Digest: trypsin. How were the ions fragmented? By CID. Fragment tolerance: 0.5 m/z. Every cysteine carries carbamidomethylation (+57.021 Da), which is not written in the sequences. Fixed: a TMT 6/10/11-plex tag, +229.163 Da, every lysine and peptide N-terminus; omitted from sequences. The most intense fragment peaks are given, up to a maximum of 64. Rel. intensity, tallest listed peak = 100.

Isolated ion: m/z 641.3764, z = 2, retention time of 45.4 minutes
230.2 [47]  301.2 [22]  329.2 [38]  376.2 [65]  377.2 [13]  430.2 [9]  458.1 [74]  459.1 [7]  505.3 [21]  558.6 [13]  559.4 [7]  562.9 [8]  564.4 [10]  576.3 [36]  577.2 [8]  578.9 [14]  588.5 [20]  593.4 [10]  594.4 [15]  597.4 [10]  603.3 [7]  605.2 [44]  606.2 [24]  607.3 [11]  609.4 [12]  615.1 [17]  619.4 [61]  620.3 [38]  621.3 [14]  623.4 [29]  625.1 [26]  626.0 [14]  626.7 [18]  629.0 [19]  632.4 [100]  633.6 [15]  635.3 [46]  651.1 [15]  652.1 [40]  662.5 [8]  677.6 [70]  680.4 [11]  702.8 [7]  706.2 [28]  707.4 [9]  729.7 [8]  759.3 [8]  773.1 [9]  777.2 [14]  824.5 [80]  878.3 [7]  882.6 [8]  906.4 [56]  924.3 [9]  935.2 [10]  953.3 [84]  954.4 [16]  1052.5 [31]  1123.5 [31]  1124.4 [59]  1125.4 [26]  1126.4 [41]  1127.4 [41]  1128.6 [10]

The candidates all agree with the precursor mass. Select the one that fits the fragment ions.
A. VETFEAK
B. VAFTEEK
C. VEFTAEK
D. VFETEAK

Candidate C.

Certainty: 99%
Peak assignments:
m/z 376.2: y1+
m/z 505.3: y2+
m/z 576.3: y3+
m/z 824.5: y5+
m/z 953.3: y6+
m/z 329.2: b1+
m/z 458.1: b2+
m/z 605.2: b3+
m/z 706.2: b4+
m/z 777.2: b5+
m/z 906.4: b6+
m/z 759.3: b5-H2O+
m/z 301.2: a1+
m/z 430.2: a2+
m/z 878.3: a6+
m/z 632.4: prec-H2O++
m/z 377.2: y1+ 13C
m/z 459.1: b2+ 13C
m/z 707.4: b4+ 13C
m/z 954.4: y6+ 13C